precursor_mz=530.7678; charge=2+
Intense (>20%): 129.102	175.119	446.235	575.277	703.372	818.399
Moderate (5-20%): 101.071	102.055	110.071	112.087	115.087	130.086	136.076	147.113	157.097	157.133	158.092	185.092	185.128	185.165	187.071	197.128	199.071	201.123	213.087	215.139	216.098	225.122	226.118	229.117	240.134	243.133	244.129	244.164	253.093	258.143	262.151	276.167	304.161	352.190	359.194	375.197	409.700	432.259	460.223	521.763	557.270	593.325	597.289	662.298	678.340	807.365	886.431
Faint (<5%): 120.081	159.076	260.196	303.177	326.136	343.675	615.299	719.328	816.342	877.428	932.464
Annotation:
175.119	y1 +R
304.161	y2 +E
375.197	y3 +A
446.235	y4 +A
575.277	y5 +E
703.372	y6 +K
352.190	y6²⁺
818.399	y7 +D
409.700	y7²⁺
460.223	y8²⁺ +T
243.133	b2 +[+27.9949]-IT
615.299	b5 +DKE
343.675	b6²⁺ +A
158.092	y1-NH3
557.270	y5-H2O
225.122	b2-H2O
597.289	b5-H2O
215.139	a2
521.763	p-H2O²⁺
240.134	internal-KE-H2O
244.129	internal-DK
258.143	internal-KE
102.055	E immonium
112.087	R-NH3 immonium
Sequences that fit:
#1 [+27.9949]-ITDKEAAER: 90%
Mods: formylation on the N-terminus | Elemental formula: C43H73N13O18 | Error: +1.3 ppm | Matched intensity: 49% | Protein match: Regulation of nuclear pre-mRNA domain-containing protein 1B (RPRD1B, Q9NQG5) | Neutral mass: 1059.521 Da | Residues the ladder does not order: none

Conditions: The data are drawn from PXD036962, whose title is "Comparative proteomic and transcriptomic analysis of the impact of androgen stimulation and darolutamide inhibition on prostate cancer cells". The origin of the sample is Homo sapiens. Experimental condition: strain: VCaP; material: prostate cancer cell line. The sample was digested using trypsin. The mass spectrometer used was Q Exactive Plus, with HCD as the fragmentation method.